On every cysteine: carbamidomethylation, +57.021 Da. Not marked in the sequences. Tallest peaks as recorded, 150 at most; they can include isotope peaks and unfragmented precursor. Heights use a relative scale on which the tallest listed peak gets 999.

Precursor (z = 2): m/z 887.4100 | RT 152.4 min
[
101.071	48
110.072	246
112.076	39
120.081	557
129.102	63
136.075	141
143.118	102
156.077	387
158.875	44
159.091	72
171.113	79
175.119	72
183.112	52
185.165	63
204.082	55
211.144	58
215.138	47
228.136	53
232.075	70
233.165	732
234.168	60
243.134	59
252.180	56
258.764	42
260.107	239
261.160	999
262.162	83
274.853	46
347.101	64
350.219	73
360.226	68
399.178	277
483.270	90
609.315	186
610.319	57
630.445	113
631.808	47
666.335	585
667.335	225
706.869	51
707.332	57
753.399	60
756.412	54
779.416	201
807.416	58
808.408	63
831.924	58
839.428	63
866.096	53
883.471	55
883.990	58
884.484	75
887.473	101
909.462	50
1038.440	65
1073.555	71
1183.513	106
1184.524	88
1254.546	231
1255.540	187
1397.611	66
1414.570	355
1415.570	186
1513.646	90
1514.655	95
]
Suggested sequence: FLVCADCEIGPIGWH (99%)
Molecular formula: C80H116N20O22S2
Share of listed intensity explained: 76%
Cleavages seen: 9 of 14
Protein match: Guanine nucleotide exchange factor MSS4 (RABIF, P47224)
Location: 91-105
Order taken from the database: F1-L2, D6-E8, P11-I12, G13-W14
Identified fragments: 110.072 is imm. H; 120.081 is imm. F; 143.118 is internal IG-CO; 156.077 is y1+; 159.091 is imm. W; 171.113 is internal IG; 211.144 is internal PI; 215.138 is internal EI-CO; 232.075 is internal CA; 233.165 is a2+; 234.168 is a2+ iso1; 243.134 is internal EI; 260.107 is internal VC; 261.160 is b2+; 262.162 is b2+ iso1; 347.101 is internal CAD; 360.226 is b3+; 399.178 is y3+; 609.315 is y5+; 610.319 is y5+ iso1; 666.335 is y6+; 667.335 is y6+ iso1; 779.416 is y7+; 1183.513 is y10+; 1184.524 is y10+ iso1; 1254.546 is y11+; 1255.540 is y11+ iso1; 1414.570 is y12+; 1415.570 is y12+ iso1; 1513.646 is y13+; 1514.655 is y13+ iso1

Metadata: Material from Homo sapiens was analysed. Conditions of this sample: material: formalin-fixed paraffin-embedded tumor tissue; clinical group: diffuse large B-cell lymphoma; mixed: patient tumor and super-SILAC cell line standard; extract: tryptic peptides, strong anion exchange fractionation. Fragmentation was done with HCD.